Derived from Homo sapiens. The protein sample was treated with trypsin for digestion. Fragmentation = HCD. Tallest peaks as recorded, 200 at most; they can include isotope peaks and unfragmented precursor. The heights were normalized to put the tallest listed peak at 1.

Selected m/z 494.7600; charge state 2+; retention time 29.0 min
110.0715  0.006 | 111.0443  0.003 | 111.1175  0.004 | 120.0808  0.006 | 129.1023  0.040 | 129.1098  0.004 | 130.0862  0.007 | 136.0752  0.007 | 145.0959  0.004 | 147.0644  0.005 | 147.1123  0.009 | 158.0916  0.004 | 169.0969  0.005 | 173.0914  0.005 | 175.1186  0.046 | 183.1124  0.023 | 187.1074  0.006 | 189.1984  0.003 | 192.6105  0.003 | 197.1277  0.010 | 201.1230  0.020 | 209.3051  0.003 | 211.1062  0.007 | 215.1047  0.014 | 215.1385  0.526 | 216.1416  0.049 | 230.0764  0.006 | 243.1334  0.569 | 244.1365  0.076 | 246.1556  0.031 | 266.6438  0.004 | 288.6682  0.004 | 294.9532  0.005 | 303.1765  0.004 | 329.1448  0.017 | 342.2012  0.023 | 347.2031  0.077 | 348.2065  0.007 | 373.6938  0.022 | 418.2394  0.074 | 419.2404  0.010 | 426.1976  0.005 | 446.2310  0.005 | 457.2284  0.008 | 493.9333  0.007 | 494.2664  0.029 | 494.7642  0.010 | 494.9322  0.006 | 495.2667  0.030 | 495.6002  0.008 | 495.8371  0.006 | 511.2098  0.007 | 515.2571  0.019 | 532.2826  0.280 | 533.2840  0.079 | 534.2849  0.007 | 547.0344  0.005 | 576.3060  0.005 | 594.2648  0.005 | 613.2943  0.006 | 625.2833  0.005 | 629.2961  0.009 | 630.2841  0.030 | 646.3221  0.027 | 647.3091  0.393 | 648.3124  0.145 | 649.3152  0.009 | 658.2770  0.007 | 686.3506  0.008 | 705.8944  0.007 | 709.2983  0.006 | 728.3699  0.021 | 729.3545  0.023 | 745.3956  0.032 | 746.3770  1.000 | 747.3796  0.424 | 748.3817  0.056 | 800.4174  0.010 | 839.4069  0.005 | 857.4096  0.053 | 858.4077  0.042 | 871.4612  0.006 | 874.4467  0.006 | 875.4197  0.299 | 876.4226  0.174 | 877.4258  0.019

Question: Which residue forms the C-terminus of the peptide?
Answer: Residue: arginine (R).

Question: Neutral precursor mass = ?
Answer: Multiplying (m/z − 1.00728) by 2 gives a neutral mass of 987.505 Da.

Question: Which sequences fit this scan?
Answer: IEVN[Deamidated]NATAR
ID confidence: 90%

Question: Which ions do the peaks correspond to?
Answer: 145.0959 = internal-AT-CO, 158.0916 = y1-NH3, 173.0914 = internal-AT, 175.1186 = y1, 215.1385 = a2, 216.1416 = a2 isotope, 230.0764 = internal-N[Deamidated]N, 243.1334 = b2, 244.1365 = b2 isotope, 246.1556 = y2, 266.6438 = y5²⁺, 329.1448 = internal-VN[Deamidated]N, 342.2012 = b3, 347.2031 = y3, 348.2065 = y3 isotope, 373.6938 = y7²⁺, 418.2394 = y4, 419.2404 = y4 isotope, 457.2284 = b4, 515.2571 = y5-NH3, 532.2826 = y5, 533.2840 = y5 isotope, 534.2849 = y5 2nd isotope, 625.2833 = b6-NH3, 629.2961 = y6-H2O, 630.2841 = y6-NH3, 647.3091 = y6, 648.3124 = y6 isotope, 649.3152 = y6 2nd isotope, 728.3699 = y7-H2O, 729.3545 = y7-NH3, 746.3770 = y7, 747.3796 = y7 isotope, 748.3817 = y7 2nd isotope, 857.4096 = y8-H2O, 858.4077 = y8-H2O isotope, 875.4197 = y8, 876.4226 = y8 isotope, 877.4258 = y8 2nd isotope

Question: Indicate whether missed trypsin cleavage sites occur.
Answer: It has none.

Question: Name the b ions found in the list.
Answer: b2, b3 and b4.

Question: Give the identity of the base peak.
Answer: m/z 746.3770 is identified as y7, representing the last 7 residues (VNNATAR), charge 1+.